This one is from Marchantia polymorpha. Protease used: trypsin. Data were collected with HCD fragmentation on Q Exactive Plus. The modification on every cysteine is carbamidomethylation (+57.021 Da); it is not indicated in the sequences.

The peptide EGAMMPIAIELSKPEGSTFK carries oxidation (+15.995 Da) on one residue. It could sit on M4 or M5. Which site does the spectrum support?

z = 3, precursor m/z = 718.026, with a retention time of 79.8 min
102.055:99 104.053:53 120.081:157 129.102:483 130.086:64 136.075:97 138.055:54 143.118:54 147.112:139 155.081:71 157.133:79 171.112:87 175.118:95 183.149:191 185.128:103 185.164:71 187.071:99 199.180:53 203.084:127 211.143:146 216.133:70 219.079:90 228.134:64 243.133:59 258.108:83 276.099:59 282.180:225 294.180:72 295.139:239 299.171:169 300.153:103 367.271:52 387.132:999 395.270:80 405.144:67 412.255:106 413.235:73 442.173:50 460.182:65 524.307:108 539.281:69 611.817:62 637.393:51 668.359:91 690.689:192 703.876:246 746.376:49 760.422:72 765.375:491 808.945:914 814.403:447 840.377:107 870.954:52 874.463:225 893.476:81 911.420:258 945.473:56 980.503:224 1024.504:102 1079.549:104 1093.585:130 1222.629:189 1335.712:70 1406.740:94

Site = M4; peptide = EGAM[Oxidation]MPIAIELSKPEGSTFK. The observation of b4 at 405.144 and y16++ at 874.463 is consistent with M4 and inconsistent with M5.

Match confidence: confident, 99%
Labelled peaks: 102.055 a1; 104.053 M immonium; 120.081 F immonium; 129.102 y1-H2O; 130.086 y1-NH3; 147.112 y1; 157.133 internal IA-CO; 183.149 internal PI-CO; 185.128 internal IA; 187.071 b2; 211.143 internal PI; 216.133 internal SK; 219.079 internal AM[Oxidation]; 243.133 internal IE; 258.108 b3; 276.099 internal GAM[Oxidation]; 282.180 internal PIA; 294.180 y2; 387.132 b4-H2O; 405.144 b4; 524.307 internal PIAIE; 539.281 y5; 611.817 y11++; 637.393 internal PIAIEL; 668.359 y12++; 703.876 y13++; 760.422 y14++; 765.375 y7; 808.945 y15++; 874.463 y16++; 893.476 y8; 980.503 y9; 1093.585 y10; 1222.629 y11; 1335.712 y12; 1406.740 y13